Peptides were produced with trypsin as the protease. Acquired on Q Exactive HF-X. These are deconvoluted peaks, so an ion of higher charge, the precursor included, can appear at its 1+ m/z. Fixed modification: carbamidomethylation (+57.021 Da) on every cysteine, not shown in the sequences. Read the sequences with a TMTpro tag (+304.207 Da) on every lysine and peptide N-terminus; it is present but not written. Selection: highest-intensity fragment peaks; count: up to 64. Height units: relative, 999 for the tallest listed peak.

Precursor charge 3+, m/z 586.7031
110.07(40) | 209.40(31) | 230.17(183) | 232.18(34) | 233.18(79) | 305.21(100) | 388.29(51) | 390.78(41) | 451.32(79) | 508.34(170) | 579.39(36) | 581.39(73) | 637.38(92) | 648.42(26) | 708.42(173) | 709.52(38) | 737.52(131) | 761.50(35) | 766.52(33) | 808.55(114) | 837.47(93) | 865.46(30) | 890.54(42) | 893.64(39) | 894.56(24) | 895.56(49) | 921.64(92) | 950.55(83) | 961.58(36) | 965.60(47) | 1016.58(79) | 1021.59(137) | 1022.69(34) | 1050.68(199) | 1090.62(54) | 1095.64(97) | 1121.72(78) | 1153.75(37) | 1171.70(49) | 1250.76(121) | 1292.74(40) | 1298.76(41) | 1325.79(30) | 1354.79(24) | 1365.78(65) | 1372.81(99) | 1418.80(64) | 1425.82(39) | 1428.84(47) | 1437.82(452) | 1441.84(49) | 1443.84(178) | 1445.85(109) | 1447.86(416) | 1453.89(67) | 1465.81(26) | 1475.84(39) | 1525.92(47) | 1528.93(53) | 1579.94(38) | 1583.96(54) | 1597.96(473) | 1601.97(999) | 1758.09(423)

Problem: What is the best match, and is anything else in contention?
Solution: KALEAEGK, very high, 99%

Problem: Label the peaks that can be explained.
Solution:
  1758.09 parent
  1050.68 b4
  708.42 y4
  508.34 y2
  1021.59 y7
  737.52 b1
  1250.76 b6
  808.55 b2
  305.21 intact tag
  837.47 y5
  637.38 y3
  921.64 b3
  950.55 y6
  451.32 y1
  1121.72 b5
  893.64 a3
  709.52 a1
  1022.69 a4

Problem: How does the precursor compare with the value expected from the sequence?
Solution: Taking 586.7029 as the calculated m/z, the error equals +0.3 ppm.